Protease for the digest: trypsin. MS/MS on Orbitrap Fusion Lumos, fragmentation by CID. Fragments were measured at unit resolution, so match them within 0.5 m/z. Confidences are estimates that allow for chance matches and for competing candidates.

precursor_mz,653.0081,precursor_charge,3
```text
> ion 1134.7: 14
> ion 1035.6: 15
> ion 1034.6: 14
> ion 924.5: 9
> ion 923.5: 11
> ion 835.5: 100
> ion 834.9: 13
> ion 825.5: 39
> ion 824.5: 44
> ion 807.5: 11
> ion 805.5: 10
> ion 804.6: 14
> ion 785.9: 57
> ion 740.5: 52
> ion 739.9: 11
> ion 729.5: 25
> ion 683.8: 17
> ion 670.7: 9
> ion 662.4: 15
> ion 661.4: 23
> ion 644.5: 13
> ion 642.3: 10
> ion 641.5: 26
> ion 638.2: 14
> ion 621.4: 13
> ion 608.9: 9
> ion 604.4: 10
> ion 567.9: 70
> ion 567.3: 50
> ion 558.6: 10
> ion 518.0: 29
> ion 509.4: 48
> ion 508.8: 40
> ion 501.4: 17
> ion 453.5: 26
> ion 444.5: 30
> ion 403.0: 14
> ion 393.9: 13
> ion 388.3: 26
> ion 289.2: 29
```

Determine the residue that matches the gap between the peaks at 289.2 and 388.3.
Measured gap 99.1 versus residue mass 99.1: a match to valine (V).

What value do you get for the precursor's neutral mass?
The value is 1956.002 Da, the product of (m/z − 1.00728) and 3.

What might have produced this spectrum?
[+229.1629]-GGIM[+15.9949]SLTEVYC[+57.0215]LVNR
Estimated confidence: 99%

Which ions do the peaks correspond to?
  567.3 b9^2+
  824.5 y6
  508.8 b8-H2O^2+
  444.5 b7-H2O^2+
  289.2 y2
  518.0 b8^2+ or y8-H2O^2+
  453.5 b7^2+
  388.3 y3
  661.4 y5
  501.4 y4
  1034.6 b8
  804.6 b6
  834.9 b13^2+
  807.5 y13^2+ or y6-NH3
  923.5 y7
  604.4 b4

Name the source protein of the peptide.
Vacuolar protein-sorting-associated protein 36 (VPS36, Q86VN1), residues 261 to 275.

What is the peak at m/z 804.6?
For m/z 804.6, the assignment is b6: the first 6 residues (GGIMSL), charge 1+.